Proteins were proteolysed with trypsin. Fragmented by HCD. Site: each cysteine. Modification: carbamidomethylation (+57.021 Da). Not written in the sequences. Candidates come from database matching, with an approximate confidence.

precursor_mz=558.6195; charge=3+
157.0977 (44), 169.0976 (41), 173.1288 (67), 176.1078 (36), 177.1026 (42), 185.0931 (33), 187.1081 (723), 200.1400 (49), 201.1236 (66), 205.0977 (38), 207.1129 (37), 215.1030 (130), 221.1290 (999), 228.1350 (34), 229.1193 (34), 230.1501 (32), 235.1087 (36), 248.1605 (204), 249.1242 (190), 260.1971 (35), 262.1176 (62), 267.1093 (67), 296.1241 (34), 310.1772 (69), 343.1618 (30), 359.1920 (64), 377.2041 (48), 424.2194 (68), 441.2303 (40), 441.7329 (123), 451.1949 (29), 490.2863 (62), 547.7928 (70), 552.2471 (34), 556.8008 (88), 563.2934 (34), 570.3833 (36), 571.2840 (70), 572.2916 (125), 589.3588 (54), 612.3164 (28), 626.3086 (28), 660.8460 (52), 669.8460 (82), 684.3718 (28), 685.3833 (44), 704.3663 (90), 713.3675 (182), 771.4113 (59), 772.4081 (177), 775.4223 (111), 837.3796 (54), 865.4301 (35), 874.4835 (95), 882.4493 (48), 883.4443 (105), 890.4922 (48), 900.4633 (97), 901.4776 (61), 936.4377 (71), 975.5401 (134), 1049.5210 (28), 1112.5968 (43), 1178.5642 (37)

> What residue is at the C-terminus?
K, lysine.

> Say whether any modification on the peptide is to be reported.
Modifications to report: none.

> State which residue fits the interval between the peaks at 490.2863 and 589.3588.
The distance between the peaks is 99.0725, which fits the residue mass of valine (V), 99.0684.

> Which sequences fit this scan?
1. TFSPEHTVADVLETK: firm

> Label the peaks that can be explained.
y2 +TK (248.1605); y3 +E (377.2041); y4 +L (490.2863); y5 +V (589.3588); y7 +AD (775.4223); y8 +V (874.4835); y9 +T (975.5401); y10 +H (1112.5968); y10 2+ (556.8008); y12 2+ +PE (669.8460); y13 2+ +S (713.3675); b2 +TF (249.1242); y2-H2O (230.1501); y3-H2O (359.1920); y10-H2O 2+ (547.7928); y11-H2O 2+ (612.3164); y12-H2O 2+ (660.8460); y13-H2O 2+ (704.3663); a2 (221.1290); int(SP-CO) (157.0977); int(TV-CO) (173.1288); int(SP) (185.0931); int(DV-CO) (187.1081); int(TV) (201.1236); int(FS-CO) (207.1129); int(DV) (215.1030); int(FS) (235.1087); int(EH) (267.1093); int(SPEH) (451.1949)

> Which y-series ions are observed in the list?
y2, y3, y4, y5, y7, y8, y9, y10, y12 and y13.